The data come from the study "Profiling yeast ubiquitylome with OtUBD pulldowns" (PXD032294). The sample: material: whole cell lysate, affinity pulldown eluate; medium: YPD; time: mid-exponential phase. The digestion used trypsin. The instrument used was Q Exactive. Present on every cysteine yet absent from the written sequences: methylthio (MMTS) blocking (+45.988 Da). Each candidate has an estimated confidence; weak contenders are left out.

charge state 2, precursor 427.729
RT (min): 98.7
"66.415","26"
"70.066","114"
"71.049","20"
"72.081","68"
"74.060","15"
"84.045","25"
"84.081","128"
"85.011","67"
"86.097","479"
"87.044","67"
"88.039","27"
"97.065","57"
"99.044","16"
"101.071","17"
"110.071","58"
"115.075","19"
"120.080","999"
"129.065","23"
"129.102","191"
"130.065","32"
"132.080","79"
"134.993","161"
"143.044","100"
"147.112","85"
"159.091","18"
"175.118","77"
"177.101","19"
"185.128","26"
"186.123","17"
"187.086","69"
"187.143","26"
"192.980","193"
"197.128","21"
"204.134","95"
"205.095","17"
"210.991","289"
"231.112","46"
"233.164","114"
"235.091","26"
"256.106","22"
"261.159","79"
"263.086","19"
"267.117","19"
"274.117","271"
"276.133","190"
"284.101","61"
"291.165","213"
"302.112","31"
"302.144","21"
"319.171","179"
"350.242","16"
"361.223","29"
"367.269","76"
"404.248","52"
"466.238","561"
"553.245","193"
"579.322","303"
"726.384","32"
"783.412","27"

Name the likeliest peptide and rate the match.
{"AGFLFSGR": "99%"}

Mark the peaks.
120.080 (immonium F), 466.238 (y4), 86.097 (immonium L/I), 579.322 (y5), 276.133 (b3), 319.171 (y3), 233.164 (internal FL-CO), 261.159 (internal FL), 175.118 (y1), 726.384 (y6), 783.412 (y7), 129.065 (b2), 302.144 (y3-NH3), 177.101 (internal GF-CO), 101.071 (a2), 205.095 (internal GF)